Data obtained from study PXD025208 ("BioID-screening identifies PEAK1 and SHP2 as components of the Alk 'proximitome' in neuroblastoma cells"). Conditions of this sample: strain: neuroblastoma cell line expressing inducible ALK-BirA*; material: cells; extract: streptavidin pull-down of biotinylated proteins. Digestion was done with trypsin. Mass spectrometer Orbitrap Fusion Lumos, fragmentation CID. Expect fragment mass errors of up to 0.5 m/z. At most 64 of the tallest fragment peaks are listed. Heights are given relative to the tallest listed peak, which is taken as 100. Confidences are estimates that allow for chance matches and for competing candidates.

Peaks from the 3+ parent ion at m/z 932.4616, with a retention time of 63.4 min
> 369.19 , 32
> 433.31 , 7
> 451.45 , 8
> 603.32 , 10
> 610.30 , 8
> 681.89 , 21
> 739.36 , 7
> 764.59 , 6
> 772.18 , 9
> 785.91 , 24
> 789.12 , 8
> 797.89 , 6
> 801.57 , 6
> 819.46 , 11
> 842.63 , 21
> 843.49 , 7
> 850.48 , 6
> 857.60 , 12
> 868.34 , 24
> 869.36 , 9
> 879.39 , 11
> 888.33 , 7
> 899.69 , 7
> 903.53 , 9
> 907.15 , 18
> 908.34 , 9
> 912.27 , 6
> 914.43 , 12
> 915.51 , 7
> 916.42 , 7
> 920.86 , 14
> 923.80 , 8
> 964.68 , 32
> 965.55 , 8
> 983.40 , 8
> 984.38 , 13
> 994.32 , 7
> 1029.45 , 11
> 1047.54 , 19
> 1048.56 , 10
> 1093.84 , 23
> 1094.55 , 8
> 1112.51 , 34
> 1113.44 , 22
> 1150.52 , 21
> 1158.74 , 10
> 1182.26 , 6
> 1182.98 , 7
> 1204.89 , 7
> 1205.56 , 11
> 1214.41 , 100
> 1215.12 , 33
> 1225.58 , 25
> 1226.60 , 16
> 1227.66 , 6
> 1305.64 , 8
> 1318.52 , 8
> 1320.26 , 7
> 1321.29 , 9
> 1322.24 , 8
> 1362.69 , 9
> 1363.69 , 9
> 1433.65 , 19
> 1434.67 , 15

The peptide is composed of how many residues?
Peptide length = 21 residues.

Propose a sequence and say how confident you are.
(+304.21)-QAVSELDEEQHLEDEELQPPR
Match probability: 99%
Other contenders: none close

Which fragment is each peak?
y3: 369.19
b1: 433.31
b3: 603.32
y5: 610.30
y11++: 681.89
y6: 739.36
b11++: 785.91
b5: 819.46
b12++: 842.63
y7-H2O: 850.48
y7: 868.34
y7 13C: 869.36
b13++: 907.15
b6-H2O: 914.43
b14++: 964.68
y8: 983.40
b15++ or b7-H2O: 1029.45
b7: 1047.54
b7 13C: 1048.56
b16++: 1093.84
y9-H2O: 1094.55
y9: 1112.51
y9 13C: 1113.44
b17++: 1150.52
y20++: 1182.26
b18-NH3++ or b18-H2O++: 1205.56
b18++: 1214.41
y10: 1225.58
y10 13C: 1226.60
b9: 1305.64
y11: 1362.69
y11 13C: 1363.69
b10: 1433.65
b10 13C: 1434.67